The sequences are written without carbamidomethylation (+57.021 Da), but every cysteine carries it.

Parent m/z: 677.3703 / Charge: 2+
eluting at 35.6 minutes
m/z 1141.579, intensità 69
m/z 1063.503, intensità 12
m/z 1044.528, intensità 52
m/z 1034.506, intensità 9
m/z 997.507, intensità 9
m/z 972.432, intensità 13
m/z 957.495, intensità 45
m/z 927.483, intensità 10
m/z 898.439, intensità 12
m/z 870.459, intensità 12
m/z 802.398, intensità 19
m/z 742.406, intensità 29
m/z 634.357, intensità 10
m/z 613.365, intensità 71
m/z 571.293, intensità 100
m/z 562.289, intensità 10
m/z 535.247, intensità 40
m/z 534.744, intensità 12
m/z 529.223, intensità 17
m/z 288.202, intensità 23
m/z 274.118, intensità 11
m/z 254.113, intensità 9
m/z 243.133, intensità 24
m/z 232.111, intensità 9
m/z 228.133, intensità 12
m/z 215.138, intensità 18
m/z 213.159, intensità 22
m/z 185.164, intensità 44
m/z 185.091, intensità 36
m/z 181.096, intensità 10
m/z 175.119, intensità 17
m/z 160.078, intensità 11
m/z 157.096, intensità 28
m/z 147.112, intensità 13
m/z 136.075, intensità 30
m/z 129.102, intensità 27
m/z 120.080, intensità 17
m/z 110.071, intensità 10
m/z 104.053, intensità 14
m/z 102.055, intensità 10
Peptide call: VLPSSQEPVELR, very high, 99%
Modifications: none; Formula: C59H100N16O20; Error: -2.9 ppm; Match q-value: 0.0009
Matched peaks: 102.055 = imm E, 157.096 = int. PS-CO, 175.119 = y1+, 185.091 = int. PS, 185.164 = a2+, 213.159 = b2+, 215.138 = int. EL-CO, 243.133 = int. EL, 288.202 = y2+, 529.223 = int. PSSQE, 562.289 = y10-H2O++, 571.293 = y10++, 613.365 = y5+, 742.406 = y6+, 870.459 = y7+, 957.495 = y8+, 1044.528 = y9+, 1141.579 = y10+

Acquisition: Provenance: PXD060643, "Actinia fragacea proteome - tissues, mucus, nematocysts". The sample originates from Actinia fragacea. Recorded for this sample: extract: SDT buffer protein extract, trypsin digest. Cleaved with trypsin. The mass spectrometer was Q Exactive HF.